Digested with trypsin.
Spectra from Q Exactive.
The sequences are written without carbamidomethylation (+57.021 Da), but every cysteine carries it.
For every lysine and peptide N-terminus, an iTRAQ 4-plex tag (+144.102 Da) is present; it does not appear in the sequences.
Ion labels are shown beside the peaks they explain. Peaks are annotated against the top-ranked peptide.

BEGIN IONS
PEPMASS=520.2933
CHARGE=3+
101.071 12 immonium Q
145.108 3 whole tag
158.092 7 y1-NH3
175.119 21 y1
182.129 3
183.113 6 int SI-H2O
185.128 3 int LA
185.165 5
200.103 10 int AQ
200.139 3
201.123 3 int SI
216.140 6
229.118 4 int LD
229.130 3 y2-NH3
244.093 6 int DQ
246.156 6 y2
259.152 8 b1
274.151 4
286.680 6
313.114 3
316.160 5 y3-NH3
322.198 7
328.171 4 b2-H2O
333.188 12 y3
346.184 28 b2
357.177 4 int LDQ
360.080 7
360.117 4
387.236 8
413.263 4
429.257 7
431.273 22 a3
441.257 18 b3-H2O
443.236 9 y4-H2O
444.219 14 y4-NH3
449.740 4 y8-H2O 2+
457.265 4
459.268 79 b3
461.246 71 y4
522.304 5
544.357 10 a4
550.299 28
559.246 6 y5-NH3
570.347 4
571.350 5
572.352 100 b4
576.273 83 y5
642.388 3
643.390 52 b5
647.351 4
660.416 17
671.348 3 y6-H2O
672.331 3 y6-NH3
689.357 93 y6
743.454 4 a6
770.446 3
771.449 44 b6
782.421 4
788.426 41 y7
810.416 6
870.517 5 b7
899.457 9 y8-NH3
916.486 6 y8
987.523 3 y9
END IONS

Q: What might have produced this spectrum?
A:
  NSILAQVLDQSAR: high, 99%

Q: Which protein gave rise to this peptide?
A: Programmed cell death protein 5 (Pdcd5, P56812), residues 41 to 53.

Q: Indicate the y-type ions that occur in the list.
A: y1, y2, y3, y4, y5, y6, y7, y8 and y9.

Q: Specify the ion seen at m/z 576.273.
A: m/z 576.273 is due to y5, that is, the last 5 residues (DQSAR), charge 1+.

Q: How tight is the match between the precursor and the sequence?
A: Compared with the calculated m/z (520.2938), the error amounts to -1.0 ppm.